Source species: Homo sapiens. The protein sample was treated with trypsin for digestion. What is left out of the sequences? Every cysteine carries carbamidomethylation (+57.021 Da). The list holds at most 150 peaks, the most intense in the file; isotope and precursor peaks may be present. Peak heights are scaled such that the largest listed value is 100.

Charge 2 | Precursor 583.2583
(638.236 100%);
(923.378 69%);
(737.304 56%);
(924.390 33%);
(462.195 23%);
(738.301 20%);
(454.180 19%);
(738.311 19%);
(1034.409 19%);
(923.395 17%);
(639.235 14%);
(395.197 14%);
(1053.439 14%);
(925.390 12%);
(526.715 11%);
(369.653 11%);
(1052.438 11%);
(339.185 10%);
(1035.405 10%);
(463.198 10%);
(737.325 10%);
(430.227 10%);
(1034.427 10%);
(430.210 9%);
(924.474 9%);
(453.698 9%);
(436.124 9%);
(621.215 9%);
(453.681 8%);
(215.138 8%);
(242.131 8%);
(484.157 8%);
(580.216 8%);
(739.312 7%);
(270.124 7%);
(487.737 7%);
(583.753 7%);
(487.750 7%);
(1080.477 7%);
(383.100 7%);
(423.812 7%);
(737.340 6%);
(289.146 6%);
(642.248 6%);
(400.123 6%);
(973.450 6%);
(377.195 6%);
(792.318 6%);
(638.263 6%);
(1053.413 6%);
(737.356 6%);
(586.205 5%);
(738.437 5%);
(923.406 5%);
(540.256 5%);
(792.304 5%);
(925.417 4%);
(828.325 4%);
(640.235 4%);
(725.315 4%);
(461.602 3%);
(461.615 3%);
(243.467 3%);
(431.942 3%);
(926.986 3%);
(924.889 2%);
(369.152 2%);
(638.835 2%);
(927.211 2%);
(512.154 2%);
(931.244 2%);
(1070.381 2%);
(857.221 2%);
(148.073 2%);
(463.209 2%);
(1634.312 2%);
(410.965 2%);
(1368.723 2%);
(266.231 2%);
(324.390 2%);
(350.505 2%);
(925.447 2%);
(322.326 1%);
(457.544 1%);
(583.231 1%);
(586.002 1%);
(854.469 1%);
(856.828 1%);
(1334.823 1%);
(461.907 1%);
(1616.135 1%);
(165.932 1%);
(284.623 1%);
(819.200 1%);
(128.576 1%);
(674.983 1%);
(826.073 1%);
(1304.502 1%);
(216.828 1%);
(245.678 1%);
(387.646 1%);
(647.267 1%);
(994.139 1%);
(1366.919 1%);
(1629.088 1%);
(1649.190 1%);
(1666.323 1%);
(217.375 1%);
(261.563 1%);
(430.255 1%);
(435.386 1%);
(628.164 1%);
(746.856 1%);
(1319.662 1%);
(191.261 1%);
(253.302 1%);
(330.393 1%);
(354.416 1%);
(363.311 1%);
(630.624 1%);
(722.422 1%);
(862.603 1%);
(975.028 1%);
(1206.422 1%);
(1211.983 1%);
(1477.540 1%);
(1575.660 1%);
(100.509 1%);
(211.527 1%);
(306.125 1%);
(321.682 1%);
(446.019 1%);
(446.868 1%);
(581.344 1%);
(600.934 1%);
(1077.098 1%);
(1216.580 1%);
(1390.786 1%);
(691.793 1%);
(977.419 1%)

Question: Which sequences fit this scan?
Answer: LEWVY(ph)GYR [highly likely]

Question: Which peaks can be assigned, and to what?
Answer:
* 638.236 = y4
* 923.378 = y6
* 737.304 = y5
* 924.390 = y6 iso1
* 462.195 = y6++
* 1034.409 = y7-H2O
* 639.235 = y4 iso1
* 395.197 = y3
* 1053.439 = y7 iso1
* 925.390 = y6 iso2
* 526.715 = y7++
* 1052.438 = y7
* 1035.405 = y7-H2O iso1
* 621.215 = y4-NH3
* 453.681 = y6-NH3++
* 215.138 = a2
* 400.123 = int. VY(ph)G
* 377.195 = y3-H2O
* 586.205 = int. WVY(ph)G
* 828.325 = b6
* 640.235 = y4 iso2
* 369.152 = y5++